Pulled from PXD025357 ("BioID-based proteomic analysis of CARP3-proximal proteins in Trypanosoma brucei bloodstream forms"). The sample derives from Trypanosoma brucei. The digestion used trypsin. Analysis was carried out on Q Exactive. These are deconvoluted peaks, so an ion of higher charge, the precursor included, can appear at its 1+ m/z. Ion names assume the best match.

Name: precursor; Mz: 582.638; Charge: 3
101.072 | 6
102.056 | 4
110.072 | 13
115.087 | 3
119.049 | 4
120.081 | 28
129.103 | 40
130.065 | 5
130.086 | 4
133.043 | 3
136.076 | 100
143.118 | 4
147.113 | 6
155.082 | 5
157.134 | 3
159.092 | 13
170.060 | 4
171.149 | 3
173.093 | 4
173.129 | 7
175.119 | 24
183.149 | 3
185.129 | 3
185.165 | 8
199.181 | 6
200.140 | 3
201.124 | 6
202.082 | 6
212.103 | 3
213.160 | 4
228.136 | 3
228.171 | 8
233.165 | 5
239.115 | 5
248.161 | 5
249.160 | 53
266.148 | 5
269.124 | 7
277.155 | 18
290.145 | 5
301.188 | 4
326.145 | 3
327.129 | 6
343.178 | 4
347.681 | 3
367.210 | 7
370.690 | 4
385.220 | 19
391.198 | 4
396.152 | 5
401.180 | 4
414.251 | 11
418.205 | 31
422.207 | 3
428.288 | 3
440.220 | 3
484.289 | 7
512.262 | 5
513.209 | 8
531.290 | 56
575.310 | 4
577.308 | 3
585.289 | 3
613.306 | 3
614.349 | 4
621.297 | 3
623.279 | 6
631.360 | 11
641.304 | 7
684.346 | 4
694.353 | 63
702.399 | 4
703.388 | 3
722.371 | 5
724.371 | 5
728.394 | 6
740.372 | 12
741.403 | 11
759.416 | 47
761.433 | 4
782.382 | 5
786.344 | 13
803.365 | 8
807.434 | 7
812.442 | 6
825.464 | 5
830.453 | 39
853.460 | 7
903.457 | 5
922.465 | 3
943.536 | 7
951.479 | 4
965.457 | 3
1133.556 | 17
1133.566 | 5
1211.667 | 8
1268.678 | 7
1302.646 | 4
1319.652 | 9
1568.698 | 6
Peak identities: [(110.072, "H immonium"), (120.081, "F immonium"), (129.103, "y1-H2O"), (130.086, "y1-NH3"), (136.076, "Y immonium"), (147.113, "y1"), (155.082, "int GP"), (157.134, "int LA-CO"), (185.129, "int LA"), (200.140, "int LN-CO"), (202.082, "int NS"), (212.103, "int GPG"), (228.136, "int LN"), (239.115, "int HT"), (248.161, "y2"), (249.160, "a2"), (269.124, "int PGN"), (277.155, "b2"), (326.145, "int GPGN"), (367.210, "y3-H2O"), (385.220, "y3"), (391.198, "b3"), (484.289, "y4"), (631.360, "y5"), (702.399, "y6"), (741.403, "y7-H2O"), (759.416, "y7"), (786.344, "b8-NH3"), (803.365, "b8"), (812.442, "y8-H2O"), (830.453, "y8"), (943.536, "y9"), (1211.667, "y12"), (1268.678, "y13")]
Top hit: YLNSGPGNLAGAFVHTK - 0.99
PTMs: none; Formula: C79H120N22O23; Calculated mass: 1744.8897 Da; Share of listed intensity explained: 50%; Bond coverage: 13 of 16; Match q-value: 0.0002; Protein's organism: Trypanosoma brucei; Residues whose order the peaks leave open: Y1-L2, P6-N8